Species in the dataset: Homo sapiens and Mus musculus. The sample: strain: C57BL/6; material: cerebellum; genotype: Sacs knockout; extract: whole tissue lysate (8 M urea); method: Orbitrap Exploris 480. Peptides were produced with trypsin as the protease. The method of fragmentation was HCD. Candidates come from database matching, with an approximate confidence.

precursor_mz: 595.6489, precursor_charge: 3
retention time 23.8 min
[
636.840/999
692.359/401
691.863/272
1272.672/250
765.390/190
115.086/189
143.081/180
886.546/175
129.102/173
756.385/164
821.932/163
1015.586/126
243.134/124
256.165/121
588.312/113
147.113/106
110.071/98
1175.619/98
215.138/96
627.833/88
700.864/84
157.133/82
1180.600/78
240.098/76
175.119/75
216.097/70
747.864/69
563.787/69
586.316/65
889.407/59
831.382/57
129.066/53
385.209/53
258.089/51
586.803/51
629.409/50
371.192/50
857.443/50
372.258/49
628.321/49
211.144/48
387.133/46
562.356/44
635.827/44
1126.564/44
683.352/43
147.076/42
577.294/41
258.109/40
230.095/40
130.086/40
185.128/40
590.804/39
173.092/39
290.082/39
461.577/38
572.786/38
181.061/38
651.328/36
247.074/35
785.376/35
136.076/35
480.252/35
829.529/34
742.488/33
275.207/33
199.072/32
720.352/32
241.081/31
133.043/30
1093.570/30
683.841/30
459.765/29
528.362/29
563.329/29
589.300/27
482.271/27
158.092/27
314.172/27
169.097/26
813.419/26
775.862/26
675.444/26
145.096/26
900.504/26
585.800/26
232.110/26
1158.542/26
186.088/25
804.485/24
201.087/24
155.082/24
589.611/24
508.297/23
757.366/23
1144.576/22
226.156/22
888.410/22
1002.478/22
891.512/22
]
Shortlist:
1. AALEQPC[Carbamidomethyl]EGSLTRPKK (prob. 99%)
Chemical formula: C75H129N23O25S
Mass error: -0.1 ppm
Bonds covered: 15 of 15
Protein's organism: Homo sapiens
Observed mass: 1783.925 Da
Residues the ladder does not order: none
Ions assigned: y11++ at 636.840, y12-NH3++ at 692.359, y12-H2O++ at 691.863, y11 at 1272.672, y13++ at 765.390, a2 at 115.086, b2 at 143.081, y8 at 886.546, y1-H2O at 129.102, y13-H2O++ at 756.385, y14++ at 821.932, y9 at 1015.586, int. LE at 243.134, b3 at 256.165, y10++ at 588.312, y1 at 147.113, y10 at 1175.619, int. LT at 215.138, y11-H2O++ at 627.833, y12++ at 700.864, int. AL-CO at 157.133, int. EQ-H2O at 240.098, b4 at 385.209, int. PC[Carbamidomethyl] at 258.089, y5 at 629.409, int. LEQ at 371.192, y15++ at 857.443, y3 at 372.258, y11-NH3++ at 628.321, int. PC[Carbamidomethyl]E at 387.133, int. EQ at 258.109, int. PC[Carbamidomethyl]-CO at 230.095, y1-NH3 at 130.086, int. AL at 185.128, int. C[Carbamidomethyl]E at 290.082, y7 at 829.529, y6 at 742.488, y2 at 275.207, imm(C(cam)) at 133.043, y4 at 528.362, int. ALE at 314.172, y14-NH3++ at 813.419, y9++ at 508.297, int. PK at 226.156